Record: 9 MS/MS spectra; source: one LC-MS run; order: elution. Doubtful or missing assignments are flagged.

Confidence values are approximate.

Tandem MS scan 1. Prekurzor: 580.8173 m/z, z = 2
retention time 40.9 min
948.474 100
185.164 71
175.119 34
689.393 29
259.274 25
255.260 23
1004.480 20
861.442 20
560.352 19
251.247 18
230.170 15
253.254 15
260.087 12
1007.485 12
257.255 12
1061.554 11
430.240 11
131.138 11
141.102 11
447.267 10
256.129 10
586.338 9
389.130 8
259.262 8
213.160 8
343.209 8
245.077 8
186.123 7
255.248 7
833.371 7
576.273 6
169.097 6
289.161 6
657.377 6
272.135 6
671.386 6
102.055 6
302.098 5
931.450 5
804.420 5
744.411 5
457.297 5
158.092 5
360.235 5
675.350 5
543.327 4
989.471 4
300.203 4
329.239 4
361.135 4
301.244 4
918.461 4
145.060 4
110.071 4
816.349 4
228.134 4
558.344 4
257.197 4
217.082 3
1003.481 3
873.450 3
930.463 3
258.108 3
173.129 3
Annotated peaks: {"175.119": "y_1 +R", "360.235": "y_2 +K[Carbamidomethyl]", "447.267": "y_3 +S", "560.352": "y_4 +L", "689.393": "y_5 +E", "804.420": "y_6 +D", "861.442": "y_7 +G", "948.474": "y_8 +S", "1061.554": "y_9 +I", "213.160": "b_2 +VI", "158.092": "y_1-NH3", "343.209": "y_2-NH3", "430.240": "y_3-NH3", "543.327": "y_4-NH3", "671.386": "y_5-H2O", "930.463": "y_8-H2O", "931.450": "y_8-NH3", "185.164": "a_2", "145.060": "int. SG", "217.082": "int. DE-CO", "245.077": "int. DE", "260.087": "int. SGD", "302.098": "int. GDE", "389.130": "int. SGDE", "102.055": "E immonium"}
Suggested sequence: VISGDELSK[Carbamidomethyl]R
Match confidence: probable, 90%
Other candidates: none
PTMs: carbamidomethylation on K9
Precursor error: +0.3 ppm
Bond coverage: 9 of 9
Source protein: ADF-H domain-containing protein (MGAL_10B009277, A0A8B6CEA7)

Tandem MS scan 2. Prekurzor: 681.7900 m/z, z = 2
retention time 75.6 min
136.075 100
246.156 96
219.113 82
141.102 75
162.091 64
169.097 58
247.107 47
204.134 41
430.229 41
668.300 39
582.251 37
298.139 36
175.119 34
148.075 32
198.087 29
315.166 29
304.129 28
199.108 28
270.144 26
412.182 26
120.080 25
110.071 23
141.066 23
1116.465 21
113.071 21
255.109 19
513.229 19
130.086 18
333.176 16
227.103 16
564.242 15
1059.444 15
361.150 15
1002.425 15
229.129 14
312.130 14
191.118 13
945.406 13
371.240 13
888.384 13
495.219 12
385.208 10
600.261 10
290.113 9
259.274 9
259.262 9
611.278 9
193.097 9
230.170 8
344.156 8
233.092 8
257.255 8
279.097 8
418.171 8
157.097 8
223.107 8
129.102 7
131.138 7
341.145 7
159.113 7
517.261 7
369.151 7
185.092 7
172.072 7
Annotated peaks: {"175.119": "y_1 +R", "246.156": "y_2 +A", "611.278": "y_5 +SYD", "668.300": "y_6 +G", "888.384": "y_8 +GY", "945.406": "y_9 +G", "1002.425": "y_10 +G", "1059.444": "y_11 +G", "1116.465": "y_12 +G", "247.107": "b_2 +[Delta:H(2)C(2)]-YG", "304.129": "b_3 +G", "361.150": "b_4 +G", "418.171": "b_5 +G", "229.129": "y_2-NH3", "344.156": "y_3-NH3", "162.091": "a_1", "219.113": "a_2", "172.072": "int. GGG", "279.097": "int. YD", "136.075": "Y immonium"}
Suggested sequence: [Delta:H(2)C(2)]-YGGGGGGYGSYDAR
Match confidence: probable, 85%
Other candidates: none
PTMs: an acetaldehyde adduct on the N-terminus
Precursor error: +1.3 ppm
Bond coverage: 9 of 13
Source protein: RNA-binding protein 4 (MGAL_10B084481, A0A8B6FIE8)

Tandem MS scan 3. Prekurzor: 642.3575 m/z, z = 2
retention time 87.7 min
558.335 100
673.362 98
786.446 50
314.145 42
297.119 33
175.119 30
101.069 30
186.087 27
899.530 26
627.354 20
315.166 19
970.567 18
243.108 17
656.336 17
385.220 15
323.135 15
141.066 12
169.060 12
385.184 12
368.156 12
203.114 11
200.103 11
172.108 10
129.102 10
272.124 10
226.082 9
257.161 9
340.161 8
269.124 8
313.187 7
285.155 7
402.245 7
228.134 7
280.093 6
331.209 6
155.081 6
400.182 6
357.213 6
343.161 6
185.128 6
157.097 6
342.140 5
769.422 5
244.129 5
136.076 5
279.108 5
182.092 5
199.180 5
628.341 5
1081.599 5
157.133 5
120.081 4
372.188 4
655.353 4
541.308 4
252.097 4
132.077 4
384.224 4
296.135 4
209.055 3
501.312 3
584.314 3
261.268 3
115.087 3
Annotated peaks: {"175.119": "y_1 +R", "331.209": "y_3 +GV", "402.245": "y_4 +A", "501.312": "y_5 +V", "558.335": "y_6 +G", "673.362": "y_7 +N[Deamidated]", "786.446": "y_8 +I", "899.530": "y_9 +L", "970.567": "y_10 +A", "186.087": "b_2 +AN", "314.145": "b_3 +Q", "385.184": "b_4 +A", "257.161": "y_2-NH3", "385.220": "y_4-NH3", "541.308": "y_6-NH3", "656.336": "y_7-NH3", "769.422": "y_8-NH3", "1081.599": "y_11-NH3", "169.060": "b_2-NH3", "296.135": "b_3-H2O", "297.119": "b_3-NH3", "368.156": "b_4-NH3", "129.102": "int. GV-CO", "157.097": "int. GV", "157.133": "int. AL-CO", "172.108": "int. QA-CO", "185.128": "int. AL", "200.103": "int. QA", "228.134": "int. GVA", "243.108": "int. NQ", "272.124": "int. N[Deamidated]GV", "285.155": "int. GVAG", "313.187": "int. QAL", "343.161": "int. N[Deamidated]GVA", "101.069": "Q immonium"}
Suggested sequence: ANQALIN[Deamidated]GVAGVR
Match confidence: confident, 99%
Other candidates: none
PTMs: deamidation on N7
Precursor error: +0.9 ppm
Bond coverage: 10 of 12

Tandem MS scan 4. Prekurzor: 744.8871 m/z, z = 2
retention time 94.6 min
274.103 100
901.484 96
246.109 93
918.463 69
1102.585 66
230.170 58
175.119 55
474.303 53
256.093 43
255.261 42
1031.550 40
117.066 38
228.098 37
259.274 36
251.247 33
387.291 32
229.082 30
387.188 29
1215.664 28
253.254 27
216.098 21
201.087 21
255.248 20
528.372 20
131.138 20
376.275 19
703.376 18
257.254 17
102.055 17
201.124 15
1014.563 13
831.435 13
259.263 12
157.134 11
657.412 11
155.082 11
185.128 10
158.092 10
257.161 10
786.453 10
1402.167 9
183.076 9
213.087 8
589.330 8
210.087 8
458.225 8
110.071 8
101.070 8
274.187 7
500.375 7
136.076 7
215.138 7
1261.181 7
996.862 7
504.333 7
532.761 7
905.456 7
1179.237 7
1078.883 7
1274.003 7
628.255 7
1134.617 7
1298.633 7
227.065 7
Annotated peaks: {"175.119": "y_1 +R", "274.187": "y_2 +V", "474.303": "y_4 +SI", "589.330": "y_5 +D", "703.376": "y_6 +N", "831.435": "y_7 +Q", "918.463": "y_8 +S", "1031.550": "y_9 +L", "1102.585": "y_10 +A", "1215.664": "y_11 +I", "274.103": "b_2 +[Carbamidomethyl]-SE", "387.188": "b_3 +I", "458.225": "b_4 +A", "158.092": "y_1-NH3", "257.161": "y_2-NH3", "256.093": "b_2-H2O", "117.066": "a_1", "246.109": "a_2", "157.134": "int. IA-CO", "185.128": "int. IA", "201.124": "int. LS", "216.098": "int. SQ", "101.070": "Q immonium", "102.055": "E immonium"}
Suggested sequence: [Carbamidomethyl]-SEIALSQNDSIVR
Match confidence: possible, 60%
Other candidates: SE[Carbamidomethyl]IALSQNDSIVR (unlikely, 10%)
Localization is not certain.

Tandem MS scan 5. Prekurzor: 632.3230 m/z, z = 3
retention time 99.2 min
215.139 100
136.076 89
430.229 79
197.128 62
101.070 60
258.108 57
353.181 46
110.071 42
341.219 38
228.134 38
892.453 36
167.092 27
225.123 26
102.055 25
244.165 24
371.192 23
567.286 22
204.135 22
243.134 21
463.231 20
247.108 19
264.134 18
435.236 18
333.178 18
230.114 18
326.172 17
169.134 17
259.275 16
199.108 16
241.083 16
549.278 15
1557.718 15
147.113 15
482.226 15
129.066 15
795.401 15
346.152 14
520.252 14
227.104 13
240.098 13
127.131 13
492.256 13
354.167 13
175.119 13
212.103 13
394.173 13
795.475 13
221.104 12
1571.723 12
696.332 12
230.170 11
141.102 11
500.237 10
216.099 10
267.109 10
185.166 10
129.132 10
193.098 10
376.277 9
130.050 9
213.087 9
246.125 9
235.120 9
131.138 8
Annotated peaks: {"147.113": "y_1 +K", "333.178": "y_2 +E[Carbamidomethyl]", "167.092": "y_2(2+)", "430.229": "y_3 +P", "567.286": "y_4 +H", "696.332": "y_5 +E", "795.401": "y_6 +V", "892.453": "y_7 +P", "243.134": "b_2 +EL", "371.192": "b_3 +Q", "500.237": "b_4 +E", "549.278": "y_4-H2O", "225.123": "b_2-H2O", "353.181": "b_3-H2O", "354.167": "b_3-NH3", "482.226": "b_4-H2O", "102.055": "a_1", "215.139": "a_2", "169.134": "int. PV-CO", "197.128": "int. PV", "228.134": "int. VQ", "230.114": "int. QE-CO", "235.120": "int. HP", "240.098": "int. QE-H2O", "258.108": "int. QE", "267.109": "int. EH", "326.172": "int. PVE", "341.219": "int. LVQ", "463.231": "int. PVEH", "101.070": "Q immonium", "110.071": "H immonium", "136.076": "Y immonium"}
Suggested sequence: ELQELVQYPVEHPE[Carbamidomethyl]K
Match confidence: possible, 45%
Other candidates: ELQELVQYPVEHPEK[Carbamidomethyl] (unlikely, 30%)
Localization is not certain.

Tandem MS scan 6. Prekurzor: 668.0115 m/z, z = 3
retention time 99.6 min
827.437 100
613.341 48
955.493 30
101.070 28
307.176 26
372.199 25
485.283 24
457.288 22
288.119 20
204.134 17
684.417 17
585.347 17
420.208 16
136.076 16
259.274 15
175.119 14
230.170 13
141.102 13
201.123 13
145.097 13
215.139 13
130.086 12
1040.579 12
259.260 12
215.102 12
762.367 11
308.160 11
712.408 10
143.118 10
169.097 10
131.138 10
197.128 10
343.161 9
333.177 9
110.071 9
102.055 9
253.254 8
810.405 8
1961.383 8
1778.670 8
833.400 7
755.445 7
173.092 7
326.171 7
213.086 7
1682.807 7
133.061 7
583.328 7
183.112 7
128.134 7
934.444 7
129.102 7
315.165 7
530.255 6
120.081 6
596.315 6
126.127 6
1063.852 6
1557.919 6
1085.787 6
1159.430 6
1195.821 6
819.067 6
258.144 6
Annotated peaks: {"333.177": "y_2 +E[Carbamidomethyl]K", "420.208": "y_3 +S", "762.367": "y_6 +DLN", "833.400": "y_7 +A", "934.444": "y_8 +T", "372.199": "b_3 +RSQ", "485.283": "b_4 +L", "613.341": "b_5 +Q", "307.176": "b_5(2+)", "712.408": "b_6 +V", "827.437": "b_7 +D", "955.493": "b_8 +Q", "129.102": "y_1-H2O", "130.086": "y_1-NH3", "315.165": "y_2-H2O", "596.315": "b_5-NH3", "810.405": "b_7-NH3", "457.288": "a_4", "585.347": "a_5", "684.417": "a_6", "145.097": "int. TA-CO", "173.092": "int. TA", "197.128": "int. LT-H2O", "215.102": "int. VD", "215.139": "int. LT", "288.119": "int. TAD", "343.161": "int. QVD", "101.070": "Q immonium"}
Suggested sequence: RSQLQVDQLTADLNSE[Carbamidomethyl]K
Match confidence: likely, 70%
Other candidates: RSQLQVDQLTADLNSEK[Carbamidomethyl] (unlikely, 5%)
Localization is not certain.

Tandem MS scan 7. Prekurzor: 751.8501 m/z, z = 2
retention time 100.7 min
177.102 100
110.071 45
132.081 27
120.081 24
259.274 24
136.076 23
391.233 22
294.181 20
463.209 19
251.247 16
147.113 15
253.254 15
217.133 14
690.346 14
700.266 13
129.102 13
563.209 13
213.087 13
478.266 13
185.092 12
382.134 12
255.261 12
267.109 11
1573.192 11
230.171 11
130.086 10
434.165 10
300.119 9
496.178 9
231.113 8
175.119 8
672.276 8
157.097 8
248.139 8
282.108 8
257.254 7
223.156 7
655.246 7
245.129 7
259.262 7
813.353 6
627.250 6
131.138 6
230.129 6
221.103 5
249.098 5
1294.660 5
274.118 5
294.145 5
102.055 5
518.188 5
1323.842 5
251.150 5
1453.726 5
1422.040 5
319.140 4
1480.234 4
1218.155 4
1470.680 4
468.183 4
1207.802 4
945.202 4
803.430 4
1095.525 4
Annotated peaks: {"147.113": "y_1 +K", "294.181": "y_2 +F", "391.233": "y_3 +P", "478.266": "y_4 +S", "690.346": "y_6 +PD", "803.430": "y_7 +I", "319.140": "b_2 +[Carbamidomethyl]-FN", "434.165": "b_3 +D", "563.209": "b_4 +E", "700.266": "b_5 +H", "813.353": "b_6 +I", "129.102": "y_1-H2O", "130.086": "y_1-NH3", "177.102": "a_1", "672.276": "a_5", "157.097": "int. SP-CO", "185.092": "int. SP", "213.087": "int. PD", "217.133": "int. PF-CO", "223.156": "int. HI-CO", "245.129": "int. PF", "249.098": "int. EH-H2O", "251.150": "int. HI", "267.109": "int. EH", "282.108": "int. PDS-H2O", "300.119": "int. PDS", "382.134": "int. DEH", "496.178": "int. NDEH", "102.055": "E immonium", "110.071": "H immonium", "120.081": "F immonium"}
Suggested sequence: [Carbamidomethyl]-FNDEHIPDSPFK
Match confidence: likely, 75%
Other candidates: none

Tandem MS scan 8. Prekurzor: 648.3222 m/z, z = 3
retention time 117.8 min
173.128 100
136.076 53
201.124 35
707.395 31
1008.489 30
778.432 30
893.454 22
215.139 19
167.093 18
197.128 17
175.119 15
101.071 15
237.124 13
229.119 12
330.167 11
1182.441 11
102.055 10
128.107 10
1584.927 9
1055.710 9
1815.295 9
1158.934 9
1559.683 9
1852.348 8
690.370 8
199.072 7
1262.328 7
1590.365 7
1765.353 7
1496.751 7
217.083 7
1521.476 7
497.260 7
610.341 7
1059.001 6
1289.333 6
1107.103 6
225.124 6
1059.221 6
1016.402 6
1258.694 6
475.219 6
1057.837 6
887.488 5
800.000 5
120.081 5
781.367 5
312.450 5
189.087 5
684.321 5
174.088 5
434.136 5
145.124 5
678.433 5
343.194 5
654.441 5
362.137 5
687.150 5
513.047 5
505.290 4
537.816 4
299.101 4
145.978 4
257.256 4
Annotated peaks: {"175.119": "y_1 +R", "497.260": "y_3 +QH[Carbamidomethyl]", "610.341": "y_4 +I", "707.395": "y_5 +P", "778.432": "y_6 +A", "893.454": "y_7 +D", "1008.489": "y_8 +D", "201.124": "b_2 +TV", "330.167": "b_3 +E", "690.370": "y_5-NH3", "173.128": "a_2", "189.087": "int. DT-CO", "199.072": "int. DT-H2O", "217.083": "int. DT", "229.119": "int. VE", "101.071": "Q immonium", "102.055": "E immonium", "136.076": "Y immonium"}
Suggested sequence: TVELDTYLDDAPIQH[Carbamidomethyl]R
Match confidence: likely, 75%
Other candidates: none

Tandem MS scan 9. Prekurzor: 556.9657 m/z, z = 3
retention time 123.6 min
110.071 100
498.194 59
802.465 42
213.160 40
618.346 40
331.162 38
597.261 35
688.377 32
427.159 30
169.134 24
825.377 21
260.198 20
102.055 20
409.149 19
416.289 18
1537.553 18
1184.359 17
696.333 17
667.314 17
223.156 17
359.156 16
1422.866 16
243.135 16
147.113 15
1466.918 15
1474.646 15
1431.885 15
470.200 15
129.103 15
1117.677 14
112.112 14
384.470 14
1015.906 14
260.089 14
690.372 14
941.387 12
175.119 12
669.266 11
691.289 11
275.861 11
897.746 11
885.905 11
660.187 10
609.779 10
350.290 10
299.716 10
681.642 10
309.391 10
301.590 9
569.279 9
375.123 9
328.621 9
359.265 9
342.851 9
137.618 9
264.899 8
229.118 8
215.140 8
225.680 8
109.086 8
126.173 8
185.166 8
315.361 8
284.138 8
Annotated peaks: {"147.113": "y_1 +K", "260.198": "y_2 +I", "359.265": "y_3 +V", "416.289": "y_4 +G", "618.346": "y_6 +SN[Deamidated]", "427.159": "b_4", "498.194": "b_5 +A", "597.261": "b_6 +V", "696.333": "b_7 +V", "825.377": "b_8 +E", "129.103": "y_1-H2O", "409.149": "b_4-H2O", "470.200": "a_5", "260.089": "int. SN[Deamidated]G", "359.156": "int. SN[Deamidated]GV", "102.055": "E immonium", "110.071": "H immonium"}
Suggested sequence: DSSHAVVELISN[Deamidated]GVIK
Match confidence: probable, 90%
Other candidates: none
PTMs: deamidation on N12
Precursor error: +1.3 ppm
Bond coverage: 10 of 15

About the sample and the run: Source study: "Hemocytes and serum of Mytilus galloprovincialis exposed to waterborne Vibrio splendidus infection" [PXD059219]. Sampled organism(s): Mytilus galloprovincialis. Mediterranean mussels were challenged with waterborne Vibrio splendidus for 24 hours and hemolymph proteomes were compared with unchallenged controls. Hemocytes and serum were analysed separately, each as a TMT 10-plex of 5 control and 5 infected pools, fractionated into 8 high-pH fractions. Sample details: run type: fraction series; material: hemocytes; tmt mix: 5 control and 5 Vibrio splendidus infected pools; fraction: high pH fraction 1. The proteins had been digested by trypsin. Instrument used: LTQ Orbitrap Elite.